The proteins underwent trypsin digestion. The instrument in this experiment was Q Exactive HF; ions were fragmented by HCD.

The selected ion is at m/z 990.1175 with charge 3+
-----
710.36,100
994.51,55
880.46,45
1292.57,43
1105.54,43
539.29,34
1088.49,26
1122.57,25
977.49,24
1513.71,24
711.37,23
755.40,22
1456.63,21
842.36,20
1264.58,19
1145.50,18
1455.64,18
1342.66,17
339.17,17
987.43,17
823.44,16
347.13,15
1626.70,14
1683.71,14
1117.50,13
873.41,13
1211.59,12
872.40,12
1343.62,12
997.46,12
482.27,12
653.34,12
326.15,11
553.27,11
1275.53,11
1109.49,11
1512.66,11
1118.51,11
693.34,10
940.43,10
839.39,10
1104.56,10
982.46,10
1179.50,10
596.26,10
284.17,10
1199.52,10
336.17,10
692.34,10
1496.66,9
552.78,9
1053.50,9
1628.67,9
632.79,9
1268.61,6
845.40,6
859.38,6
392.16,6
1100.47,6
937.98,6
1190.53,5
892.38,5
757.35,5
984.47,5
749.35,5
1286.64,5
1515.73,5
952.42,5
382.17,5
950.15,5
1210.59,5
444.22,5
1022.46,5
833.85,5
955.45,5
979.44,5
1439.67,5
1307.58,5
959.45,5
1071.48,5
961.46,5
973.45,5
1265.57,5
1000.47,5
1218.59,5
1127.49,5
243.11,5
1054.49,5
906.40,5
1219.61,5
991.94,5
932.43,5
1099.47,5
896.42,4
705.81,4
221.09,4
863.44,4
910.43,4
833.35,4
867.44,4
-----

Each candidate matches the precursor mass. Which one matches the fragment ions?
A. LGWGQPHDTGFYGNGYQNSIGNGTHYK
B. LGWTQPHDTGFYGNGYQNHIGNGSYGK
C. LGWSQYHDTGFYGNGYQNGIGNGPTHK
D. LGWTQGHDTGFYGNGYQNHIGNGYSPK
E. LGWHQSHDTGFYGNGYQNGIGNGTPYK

It is C, LGWSQYHDTGFYGNGYQNGIGNGPTHK. The counts of b and y ions that match are 1 for A, 0 for B, 24 for C, 0 for D and 1 for E.

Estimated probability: 99%
Peak annotations:
284.17 → y2+
482.27 → y4+
539.29 → y5+
653.34 → y6+
710.36 → y7+
823.44 → y8+
880.46 → y9+
994.51 → y10+
1122.57 → y11+
1342.66 → y13+
1513.71 → y15+
757.35 → y15++
1117.50 → y21++
952.42 → y26+++
444.22 → b4+
872.40 → b7+
987.43 → b8+
1088.49 → b9+
1145.50 → b10+
1292.57 → b11+
1455.64 → b12+
1512.66 → b13+
1626.70 → b14+
1683.71 → b15+
842.36 → b15++
692.34 → y7-H2O+
863.44 → y9-NH3+
977.49 → y10-NH3+
1104.56 → y11-H2O+
1105.54 → y11-NH3+
552.78 → y11-H2O++
553.27 → y11-NH3++
1268.61 → y12-NH3+
1439.67 → y14-NH3+
932.43 → y18-NH3++
982.46 → y19-H2O++
1190.53 → y22-NH3++
1127.49 → b10-H2O+
1275.53 → b11-NH3+
833.35 → b15-H2O++
833.85 → b15-NH3++
1264.58 → a11+
221.09 → internal YG
243.11 → internal QN
326.15 → internal GNGP
336.17 → internal PTH
392.16 → internal YGNG
873.41 → b7+ iso1